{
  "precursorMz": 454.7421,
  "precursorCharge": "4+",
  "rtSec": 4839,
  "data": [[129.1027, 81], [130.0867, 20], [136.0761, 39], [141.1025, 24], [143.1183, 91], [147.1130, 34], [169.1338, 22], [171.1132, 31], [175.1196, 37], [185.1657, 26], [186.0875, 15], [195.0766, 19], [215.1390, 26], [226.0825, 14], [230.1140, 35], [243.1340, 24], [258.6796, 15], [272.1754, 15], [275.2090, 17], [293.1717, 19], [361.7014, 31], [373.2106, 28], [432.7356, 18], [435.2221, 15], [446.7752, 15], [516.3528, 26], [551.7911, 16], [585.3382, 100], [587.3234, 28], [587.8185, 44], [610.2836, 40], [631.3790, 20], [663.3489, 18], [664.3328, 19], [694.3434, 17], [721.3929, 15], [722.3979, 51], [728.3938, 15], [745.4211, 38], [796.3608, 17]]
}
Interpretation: TQNELKDEINDLQKK 99%
Chemical formula: C76H130N22O29
Monoisotopic mass: 1814.9374 Da
Precursor mass error: +1.0 ppm
Intensity explained: 29%
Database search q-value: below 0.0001
Source protein: RIKEN cDNA 1700013H16 gene (1700013H16Rik, Q9DAC5)
Protein positions: 266-280
Species: Mus musculus
Residues whose order the peaks leave open: T1-Q2, N3-K6, D7-I9, L12-Q13
Peaks accounted for:
y1-H2O: 129.10
y1-NH3: 130.09
y1: 147.11
b2: 230.11
y4 2+: 258.68
y2: 275.21
y6 2+: 373.21
y4: 516.35
y9 2+: 551.79
y5: 631.38
y6-NH3: 728.39
y6: 745.42

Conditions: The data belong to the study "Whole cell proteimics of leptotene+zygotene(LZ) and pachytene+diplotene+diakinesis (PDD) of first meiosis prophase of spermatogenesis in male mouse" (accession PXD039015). This sample is of Mus musculus origin. The proteins were cleaved with trypsin. These are HCD spectra acquired on Q Exactive Plus.